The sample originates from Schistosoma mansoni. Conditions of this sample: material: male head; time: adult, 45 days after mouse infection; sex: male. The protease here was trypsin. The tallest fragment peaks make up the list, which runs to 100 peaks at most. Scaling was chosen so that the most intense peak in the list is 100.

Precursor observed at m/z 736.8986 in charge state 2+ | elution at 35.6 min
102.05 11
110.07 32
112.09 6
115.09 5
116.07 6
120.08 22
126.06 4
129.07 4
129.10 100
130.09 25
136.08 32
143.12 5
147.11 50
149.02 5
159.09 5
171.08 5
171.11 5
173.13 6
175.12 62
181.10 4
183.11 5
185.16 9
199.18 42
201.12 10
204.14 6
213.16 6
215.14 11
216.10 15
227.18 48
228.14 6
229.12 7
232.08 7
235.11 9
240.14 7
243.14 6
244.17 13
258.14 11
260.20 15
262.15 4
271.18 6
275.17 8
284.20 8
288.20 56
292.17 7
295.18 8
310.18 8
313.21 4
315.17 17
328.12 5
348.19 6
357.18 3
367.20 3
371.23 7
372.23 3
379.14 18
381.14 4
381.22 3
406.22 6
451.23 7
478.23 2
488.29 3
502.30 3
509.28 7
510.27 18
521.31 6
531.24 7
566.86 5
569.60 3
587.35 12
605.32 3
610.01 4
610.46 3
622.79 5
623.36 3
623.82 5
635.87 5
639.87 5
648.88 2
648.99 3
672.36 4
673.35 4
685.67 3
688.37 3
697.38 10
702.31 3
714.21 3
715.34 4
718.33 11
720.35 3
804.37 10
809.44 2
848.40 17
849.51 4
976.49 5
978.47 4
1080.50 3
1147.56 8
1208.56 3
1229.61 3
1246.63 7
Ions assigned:
m/z 147.11: y1
m/z 260.20: y2
m/z 605.32: y5
m/z 848.40: y7
m/z 976.49: y8
m/z 1147.56: y10
m/z 1246.63: y11
m/z 623.82: y11^2
m/z 227.18: b2
m/z 313.21: b6^2
m/z 129.10: y1-H2O
m/z 130.09: y1-NH3
m/z 371.23: y3-H2O
m/z 1229.61: y11-NH3
m/z 199.18: a2
m/z 102.05: immonium E
Potential peptides:
1) ILVGNKNESEELK (confidence 0.99)
Modifications: none; Formula: C63H109N17O23; Monoisotopic mass: 1471.7882 Da; Precursor error: -3.8 ppm; Source protein: Putative rab15, 13, 10, 1, 35, 5, and (A0A3Q0KM10); Protein positions: 124-136